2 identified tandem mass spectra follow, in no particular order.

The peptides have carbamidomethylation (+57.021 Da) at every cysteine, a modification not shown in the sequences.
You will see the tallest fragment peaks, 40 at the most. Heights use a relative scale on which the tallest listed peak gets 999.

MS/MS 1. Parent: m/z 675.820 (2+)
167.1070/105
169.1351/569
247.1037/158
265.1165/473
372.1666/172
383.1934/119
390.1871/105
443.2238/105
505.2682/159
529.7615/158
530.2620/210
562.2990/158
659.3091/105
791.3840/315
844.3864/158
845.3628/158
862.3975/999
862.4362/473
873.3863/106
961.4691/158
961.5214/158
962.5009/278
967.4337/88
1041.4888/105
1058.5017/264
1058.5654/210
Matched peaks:
265.1165 a2
383.1934 internal PVAD
505.2682 y5
529.7615 y11++
562.2990 y6
659.3091 y7-NH3
844.3864 y9-H2O
845.3628 y9-NH3
862.3975 y9
961.4691 y10
1041.4888 y11-NH3
1058.5017 y11
Putative IDs: {"EYPVADNGSVSGR": "fairly confident"}
Bonds covered: 5 of 12

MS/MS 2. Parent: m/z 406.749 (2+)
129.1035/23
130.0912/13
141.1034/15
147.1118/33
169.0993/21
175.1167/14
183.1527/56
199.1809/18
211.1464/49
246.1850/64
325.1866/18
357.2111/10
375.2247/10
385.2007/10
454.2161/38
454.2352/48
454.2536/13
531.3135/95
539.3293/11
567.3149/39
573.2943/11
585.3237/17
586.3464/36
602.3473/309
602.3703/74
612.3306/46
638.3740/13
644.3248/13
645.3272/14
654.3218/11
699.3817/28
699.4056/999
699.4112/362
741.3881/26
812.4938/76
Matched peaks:
129.1035 y1-H2O
141.1034 internal PA-CO
147.1118 y1
169.0993 internal PA
183.1527 a2
211.1464 b2
246.1850 y2
325.1866 internal PAGV
357.2111 y3-H2O
375.2247 y3
531.3135 y5
567.3149 b6
585.3237 y6-NH3
602.3473 y6
699.4056 y7
812.4938 p
Putative IDs: {"LPAGVEVK": "confident"}
Bonds covered: 6 of 7

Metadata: The digestion used trypsin. These spectra were measured on Orbitrap Fusion.